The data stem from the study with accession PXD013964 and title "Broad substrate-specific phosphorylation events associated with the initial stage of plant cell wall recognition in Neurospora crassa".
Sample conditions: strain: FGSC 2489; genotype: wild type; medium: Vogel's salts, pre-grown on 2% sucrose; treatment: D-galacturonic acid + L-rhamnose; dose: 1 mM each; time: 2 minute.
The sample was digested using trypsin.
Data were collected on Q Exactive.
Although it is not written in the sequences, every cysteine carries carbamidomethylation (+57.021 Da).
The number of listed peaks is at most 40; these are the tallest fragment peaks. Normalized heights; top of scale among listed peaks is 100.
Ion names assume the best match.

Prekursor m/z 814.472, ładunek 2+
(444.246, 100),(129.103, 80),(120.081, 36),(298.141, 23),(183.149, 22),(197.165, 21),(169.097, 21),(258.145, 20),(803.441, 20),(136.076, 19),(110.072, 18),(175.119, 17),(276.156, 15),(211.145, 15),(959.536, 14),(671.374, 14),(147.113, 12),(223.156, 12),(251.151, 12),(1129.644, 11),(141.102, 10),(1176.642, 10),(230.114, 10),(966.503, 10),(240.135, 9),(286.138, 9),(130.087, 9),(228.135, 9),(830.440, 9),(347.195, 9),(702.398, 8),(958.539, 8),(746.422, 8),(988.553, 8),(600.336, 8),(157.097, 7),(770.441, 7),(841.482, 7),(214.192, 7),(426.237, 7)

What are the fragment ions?
imm. F = 120.08, y_1-H2O = 129.10, y_1-NH3 = 130.09, y_1 = 147.11, a_2 = 214.19, internal VAG = 228.14, y_2-H2O = 258.15, y_2 = 276.16, internal LDG = 286.14, internal PAE = 298.14, y_3 = 347.20, y_4-H2O = 426.24, y_4 = 444.25, y_6 = 600.34, y_7 = 671.37, y_8 = 770.44, y_9 = 841.48, y_10 = 988.55

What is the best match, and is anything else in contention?
1. KILDGLFAVAGVPAEK (confidence 0.99)

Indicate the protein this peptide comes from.
Histidine--tRNA ligase, mitochondrial (NCU06914, Q7S3D9), residues 245 to 260.

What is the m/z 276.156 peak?
Ion: y_2. m/z: 276.156. Corresponds to the last 2 residues (EK), charge 1+.